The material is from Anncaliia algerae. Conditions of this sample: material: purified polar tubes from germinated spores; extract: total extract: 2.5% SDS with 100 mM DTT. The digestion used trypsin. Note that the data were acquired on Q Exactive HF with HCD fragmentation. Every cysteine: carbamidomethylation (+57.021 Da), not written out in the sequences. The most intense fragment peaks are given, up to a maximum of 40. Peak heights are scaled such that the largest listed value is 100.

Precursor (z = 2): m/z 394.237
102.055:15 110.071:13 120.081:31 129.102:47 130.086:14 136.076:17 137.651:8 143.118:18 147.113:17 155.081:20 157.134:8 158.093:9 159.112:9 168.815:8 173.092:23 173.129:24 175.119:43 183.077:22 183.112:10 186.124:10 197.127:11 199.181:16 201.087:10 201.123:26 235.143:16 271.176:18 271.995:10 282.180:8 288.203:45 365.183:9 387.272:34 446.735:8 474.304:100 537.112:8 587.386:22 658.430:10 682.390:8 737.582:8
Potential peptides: {"EALSVLR": 0.99}
Molecular formula: C34H62N10O11
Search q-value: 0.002
Protein match: Importin N-terminal domain-containing protein (H312_03491, A0A059EWL8)
Location: 823-829
Organism: Anncaliia algerae
Neutral mass: 786.459 Da
Residues the ladder does not order: none
Identified fragments: [(175.119, "y1"), (288.203, "y2"), (387.272, "y3"), (474.304, "y4"), (587.386, "y5"), (658.430, "y6"), (201.087, "b2"), (158.093, "y1-17"), (271.176, "y2-17"), (183.077, "b2-18"), (102.055, "a1"), (173.092, "a2"), (173.129, "LS-28 internal"), (183.112, "LS-18 internal"), (201.123, "LS internal")]